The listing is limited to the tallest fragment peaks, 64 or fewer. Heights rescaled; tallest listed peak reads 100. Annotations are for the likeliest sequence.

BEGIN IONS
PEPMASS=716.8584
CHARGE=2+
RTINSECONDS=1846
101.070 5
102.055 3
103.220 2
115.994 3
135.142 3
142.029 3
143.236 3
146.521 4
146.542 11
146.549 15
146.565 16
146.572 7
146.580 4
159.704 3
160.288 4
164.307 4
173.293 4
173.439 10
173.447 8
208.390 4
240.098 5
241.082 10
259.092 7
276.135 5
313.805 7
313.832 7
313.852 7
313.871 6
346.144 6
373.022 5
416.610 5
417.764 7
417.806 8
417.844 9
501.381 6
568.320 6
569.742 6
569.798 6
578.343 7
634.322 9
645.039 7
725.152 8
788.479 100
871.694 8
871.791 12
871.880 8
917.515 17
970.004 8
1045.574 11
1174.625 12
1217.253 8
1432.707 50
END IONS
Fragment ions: y4 578.34; y6 +PL 788.48; y7 +E 917.52; y8 +Q 1045.57; y9 +E 1174.63; b2 +EE 259.09; b10++ 634.32; y2-H2O 276.14; b2-H2O 241.08; a1 102.06; prec 1432.71; Q immonium 101.07
Proposed sequence: EEEQEPLRKQF (confidence 99%)
Explained intensity: 47%
Backbone bonds with an ion: 6 of 10
Organism: Homo sapiens

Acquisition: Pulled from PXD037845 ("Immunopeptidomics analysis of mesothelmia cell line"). Species of origin: Homo sapiens. Which protease was used? None; the peptides were measured undigested. MS instrument: Orbitrap Fusion.